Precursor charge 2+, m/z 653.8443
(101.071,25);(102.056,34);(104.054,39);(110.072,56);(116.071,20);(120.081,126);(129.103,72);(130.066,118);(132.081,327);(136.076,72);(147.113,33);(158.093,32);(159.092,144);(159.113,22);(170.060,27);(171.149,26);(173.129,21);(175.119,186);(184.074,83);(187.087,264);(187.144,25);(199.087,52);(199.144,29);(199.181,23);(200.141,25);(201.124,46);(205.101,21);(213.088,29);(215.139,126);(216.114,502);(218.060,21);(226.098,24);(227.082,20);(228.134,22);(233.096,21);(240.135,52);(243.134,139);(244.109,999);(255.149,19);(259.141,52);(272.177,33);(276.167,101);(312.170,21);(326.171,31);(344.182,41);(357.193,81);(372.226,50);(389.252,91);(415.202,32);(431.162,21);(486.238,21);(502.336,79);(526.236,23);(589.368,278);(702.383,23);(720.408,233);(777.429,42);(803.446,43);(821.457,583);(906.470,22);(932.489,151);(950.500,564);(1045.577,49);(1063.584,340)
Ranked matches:
- GWLETMSLLTR: 99%
PTMs: none
Chemical formula: C58H95N15O17S
Theoretical neutral mass: 1305.6751 Da
Matched intensity: 74%
Protein: Chromosome segregation protein Cse1 (NCU04104, Q1K6V2)
Position in protein: 202-212
Species: Neurospora crassa
Residues the ladder does not order: G1-W2
Matched peaks: 102.06 = imm E, 104.05 = imm M, 158.09 = y1-NH3, 159.09 = imm W, 173.13 = internal-SL-CO, 175.12 = y1, 187.14 = internal-LT-CO, 201.12 = internal-SL, 205.10 = internal-TM-CO, 215.14 = internal-LT, 216.11 = a2, 226.10 = b2-H2O, 233.10 = internal-TM, 243.13 = internal-LE, 244.11 = b2, 259.14 = y2-NH3, 276.17 = y2, 326.17 = internal-LET-H2O, 344.18 = internal-LET, 357.19 = b3, 372.23 = y3-NH3, 389.25 = y3, 486.24 = b4, 502.34 = y4, 589.37 = y5, 720.41 = y6, 803.45 = y7-H2O, 821.46 = y7, 932.49 = y8-H2O, 950.50 = y8, 1045.58 = y9-H2O, 1063.58 = y9

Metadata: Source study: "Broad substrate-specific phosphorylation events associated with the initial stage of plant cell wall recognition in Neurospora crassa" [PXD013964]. organism=Neurospora crassa. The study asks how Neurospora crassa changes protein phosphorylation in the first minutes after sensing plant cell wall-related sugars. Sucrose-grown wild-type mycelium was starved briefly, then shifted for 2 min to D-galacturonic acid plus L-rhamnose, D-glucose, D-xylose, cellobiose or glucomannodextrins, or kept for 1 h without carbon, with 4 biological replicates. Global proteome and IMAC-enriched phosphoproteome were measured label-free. Conditions of this sample: strain: FGSC 2489; genotype: wild type; medium: Vogel's salts, pre-grown on 2% sucrose; treatment: cellobiose; dose: 0.5%; time: 2 minute. The digestion used trypsin. Spectrometer: Q Exactive.